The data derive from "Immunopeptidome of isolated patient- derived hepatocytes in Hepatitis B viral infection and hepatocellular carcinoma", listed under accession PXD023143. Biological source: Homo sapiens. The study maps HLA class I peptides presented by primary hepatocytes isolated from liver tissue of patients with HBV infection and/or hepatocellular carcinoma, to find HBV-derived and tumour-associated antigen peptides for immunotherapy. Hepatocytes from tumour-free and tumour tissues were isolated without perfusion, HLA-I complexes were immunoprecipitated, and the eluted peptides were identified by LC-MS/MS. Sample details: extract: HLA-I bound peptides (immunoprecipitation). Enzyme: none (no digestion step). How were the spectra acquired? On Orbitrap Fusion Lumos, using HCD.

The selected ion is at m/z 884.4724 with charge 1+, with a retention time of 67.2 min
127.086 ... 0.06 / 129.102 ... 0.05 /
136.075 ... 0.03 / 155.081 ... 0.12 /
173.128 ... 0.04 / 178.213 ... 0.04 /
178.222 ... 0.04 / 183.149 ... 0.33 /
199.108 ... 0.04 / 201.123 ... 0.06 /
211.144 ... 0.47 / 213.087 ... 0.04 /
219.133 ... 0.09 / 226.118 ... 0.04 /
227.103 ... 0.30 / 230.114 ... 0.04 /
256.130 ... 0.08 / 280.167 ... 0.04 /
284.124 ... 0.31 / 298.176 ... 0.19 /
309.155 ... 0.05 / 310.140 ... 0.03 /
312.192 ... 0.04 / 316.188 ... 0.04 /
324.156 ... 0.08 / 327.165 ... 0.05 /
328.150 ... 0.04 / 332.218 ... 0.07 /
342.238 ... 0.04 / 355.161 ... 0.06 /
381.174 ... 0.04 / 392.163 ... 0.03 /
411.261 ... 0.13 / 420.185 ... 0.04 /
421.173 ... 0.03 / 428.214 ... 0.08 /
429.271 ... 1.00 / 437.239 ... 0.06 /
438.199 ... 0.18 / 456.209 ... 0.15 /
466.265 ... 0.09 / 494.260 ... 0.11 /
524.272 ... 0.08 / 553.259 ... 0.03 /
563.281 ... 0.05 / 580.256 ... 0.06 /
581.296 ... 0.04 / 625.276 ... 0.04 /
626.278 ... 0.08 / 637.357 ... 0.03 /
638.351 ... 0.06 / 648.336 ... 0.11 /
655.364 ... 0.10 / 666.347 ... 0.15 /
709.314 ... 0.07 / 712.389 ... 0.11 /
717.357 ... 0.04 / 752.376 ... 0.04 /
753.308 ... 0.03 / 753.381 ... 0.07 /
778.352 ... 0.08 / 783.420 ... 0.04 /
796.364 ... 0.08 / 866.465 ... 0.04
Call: TAGPEPLSL
Confidence in the match: 0.99
Other possibilities: none in contention
PTMs: none | Explained intensity: 56% | Backbone bonds with an ion: 8 of 8 | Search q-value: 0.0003 | Protein's organism: Homo sapiens | Neutral mass: 883.465 Da
Assigned peaks:
- 219.13: y2
- 332.22: y3
- 429.27: y4
- 655.36: y6
- 712.39: y7
- 783.42: y8
- 230.11: b3
- 327.17: b4
- 456.21: b5
- 553.26: b6
- 666.35: b7
- 753.38: b8
- 201.12: y2-H2O
- 411.26: y4-H2O
- 637.36: y6-H2O
- 309.16: b4-H2O
- 438.20: b5-H2O
- 648.34: b7-H2O
- 428.21: a5
- 638.35: a7
- 866.47: p-H2O
- 226.12: int. AGP
- 280.17: int. PLS-H2O
- 284.12: int. GPE
- 298.18: int. PLS
- 324.16: int. PEP
- 355.16: int. AGPE
- 381.17: int. GPEP
- 437.24: int. PEPL
- 524.27: int. PEPLS